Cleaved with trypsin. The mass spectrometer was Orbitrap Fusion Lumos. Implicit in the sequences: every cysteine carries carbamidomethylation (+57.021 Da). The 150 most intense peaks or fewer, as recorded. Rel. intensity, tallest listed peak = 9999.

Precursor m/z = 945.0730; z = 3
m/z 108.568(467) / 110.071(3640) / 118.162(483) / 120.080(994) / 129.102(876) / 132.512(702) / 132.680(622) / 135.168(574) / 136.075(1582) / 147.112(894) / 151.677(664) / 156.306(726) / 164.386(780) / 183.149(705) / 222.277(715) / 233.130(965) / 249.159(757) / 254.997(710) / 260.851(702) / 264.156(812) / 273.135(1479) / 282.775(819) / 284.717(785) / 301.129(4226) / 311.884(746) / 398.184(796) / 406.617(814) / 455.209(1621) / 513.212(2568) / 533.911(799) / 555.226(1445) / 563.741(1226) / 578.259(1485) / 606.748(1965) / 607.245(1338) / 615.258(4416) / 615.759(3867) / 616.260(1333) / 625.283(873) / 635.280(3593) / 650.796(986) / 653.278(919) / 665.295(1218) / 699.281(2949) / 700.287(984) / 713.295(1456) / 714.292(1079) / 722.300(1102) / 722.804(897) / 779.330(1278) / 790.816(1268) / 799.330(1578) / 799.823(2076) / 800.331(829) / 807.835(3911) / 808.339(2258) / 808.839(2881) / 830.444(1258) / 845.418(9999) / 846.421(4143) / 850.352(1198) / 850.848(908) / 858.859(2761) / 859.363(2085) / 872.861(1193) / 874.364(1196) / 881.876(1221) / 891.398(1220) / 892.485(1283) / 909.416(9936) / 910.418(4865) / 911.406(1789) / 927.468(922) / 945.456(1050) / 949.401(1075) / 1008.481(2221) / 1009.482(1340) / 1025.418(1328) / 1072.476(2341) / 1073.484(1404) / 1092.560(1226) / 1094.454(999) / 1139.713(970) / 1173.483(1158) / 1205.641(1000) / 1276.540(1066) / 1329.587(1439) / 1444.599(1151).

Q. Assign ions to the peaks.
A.
| m/z | ion |
|---|---|
| 110.071 | H immonium |
| 120.080 | F immonium |
| 129.102 | y(1)-H2O |
| 136.075 | Y immonium |
| 147.112 | y(1) |
| 273.135 | a(2) |
| 301.129 | b(2) |
| 455.209 | y(8)++ |
| 513.212 | b(9)++ |
| 555.226 | y(4) |
| 578.259 | y(5)-CH4SO |
| 606.748 | b(11)-NH3++ |
| 607.245 | b(11)-NH3++ isotope |
| 615.258 | b(11)++ |
| 615.759 | b(11)++ isotope |
| 616.260 | b(11)++ 2nd isotope |
| 625.283 | a(5) |
| 635.280 | y(6)-CH4SO |
| 653.278 | b(5) |
| 699.281 | y(6) |
| 700.287 | y(6) isotope |
| 713.295 | b(13)-H2O++ |
| 722.300 | b(13)++ |
| 722.804 | b(13)++ isotope |
| 779.330 | b(14)++ |
| 799.330 | b(15)-NH3++ |
| 807.835 | b(15)++ |
| 808.339 | b(15)++ isotope |
| 808.839 | b(15)++ 2nd isotope |
| 845.418 | y(8)-CH4SO |
| 846.421 | y(8)-CH4SO isotope |
| 872.861 | b(16)-NH3++ |
| 891.398 | y(8)-H2O |
| 909.416 | y(8) |
| 910.418 | y(8) isotope |
| 1008.481 | y(9)-CH4SO |
| 1009.482 | y(9)-CH4SO isotope |
| 1025.418 | b(9) |
| 1072.476 | y(9) |
| 1073.484 | y(9) isotope |

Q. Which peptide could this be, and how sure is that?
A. HYTNHSGNNFGVDNGFYPLGSCTM(ox)K [very high]